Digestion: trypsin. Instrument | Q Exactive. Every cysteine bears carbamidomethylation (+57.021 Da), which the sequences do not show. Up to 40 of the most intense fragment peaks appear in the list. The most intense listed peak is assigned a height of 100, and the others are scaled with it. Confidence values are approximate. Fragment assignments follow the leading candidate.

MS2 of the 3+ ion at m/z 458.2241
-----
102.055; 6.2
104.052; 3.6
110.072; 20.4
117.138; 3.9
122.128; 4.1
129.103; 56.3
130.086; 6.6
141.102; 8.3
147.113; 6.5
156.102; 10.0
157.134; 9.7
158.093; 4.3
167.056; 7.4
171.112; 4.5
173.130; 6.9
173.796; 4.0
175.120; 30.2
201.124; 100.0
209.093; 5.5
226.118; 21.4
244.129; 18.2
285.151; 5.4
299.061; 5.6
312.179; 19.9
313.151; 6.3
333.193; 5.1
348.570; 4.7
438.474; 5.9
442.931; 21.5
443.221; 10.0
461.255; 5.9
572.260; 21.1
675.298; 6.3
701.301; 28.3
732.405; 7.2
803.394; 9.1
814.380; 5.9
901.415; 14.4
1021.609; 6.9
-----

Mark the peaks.
175.120 y1+ | 312.179 y2+ | 443.221 y3+ | 572.260 y4+ | 701.301 y5+ | 814.380 y6+ | 901.415 y7+ | 158.093 y1-NH3+ | 201.124 a2+ | 244.129 internal-DK | 102.055 Imm-E | 104.052 Imm-M | 110.072 Imm-H

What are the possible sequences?
DIDKSIEEMHR
How sure: 0.99
Lower-ranked matches: nothing close